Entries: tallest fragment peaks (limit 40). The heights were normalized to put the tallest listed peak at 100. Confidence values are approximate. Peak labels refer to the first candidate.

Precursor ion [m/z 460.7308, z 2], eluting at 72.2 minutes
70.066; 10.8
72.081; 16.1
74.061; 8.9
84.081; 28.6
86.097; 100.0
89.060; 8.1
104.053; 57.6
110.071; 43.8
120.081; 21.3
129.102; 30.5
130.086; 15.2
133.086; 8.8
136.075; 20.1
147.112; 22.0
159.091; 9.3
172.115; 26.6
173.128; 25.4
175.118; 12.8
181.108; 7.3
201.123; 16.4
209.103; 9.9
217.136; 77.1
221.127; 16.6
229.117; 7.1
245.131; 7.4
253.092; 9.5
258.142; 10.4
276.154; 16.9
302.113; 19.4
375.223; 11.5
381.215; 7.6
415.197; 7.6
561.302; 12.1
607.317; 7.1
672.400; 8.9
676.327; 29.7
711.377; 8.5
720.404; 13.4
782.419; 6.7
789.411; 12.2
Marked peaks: 147.112: y1 +K; 276.154: y2 +E; 375.223: y3 +V; 561.302: y4 +W; 676.327: y5 +D; 789.411: y6 +I; 245.131: b2 +MI; 129.102: y1-H2O; 130.086: y1-NH3; 258.142: y2-H2O; 217.136: a2; 201.123: int ID-CO; 229.117: int ID; 302.113: int DW; 415.197: int IDW; 72.081: imm. V; 84.081: imm. K-NH3; 86.097: imm. L/I; 104.053: imm. M; 159.091: imm. W
ID: MIDWVEK
Match probability: 0.99
Mods: none
Molecular formula: C42H65N9O12S
Monoisotopic mass: 919.4473 Da
Precursor error: -0.3 ppm
Intensity explained: 64%
Bond coverage: 6 of 6
Species: Mus musculus
Termini: one end was not made by the enzyme
Residues the ladder does not order: none

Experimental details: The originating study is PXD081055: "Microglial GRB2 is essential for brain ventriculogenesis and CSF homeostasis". The sample was taken from Mus musculus. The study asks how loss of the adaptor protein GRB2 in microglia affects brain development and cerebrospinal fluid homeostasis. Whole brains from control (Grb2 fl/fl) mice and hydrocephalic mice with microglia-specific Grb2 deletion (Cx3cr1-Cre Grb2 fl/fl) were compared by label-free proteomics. Sample details: material: whole brain; genotype: wild type (Grb2 fl/fl control). Proteins were proteolysed with trypsin. Peptides were fragmented with HCD and the spectra were recorded on Q Exactive Plus.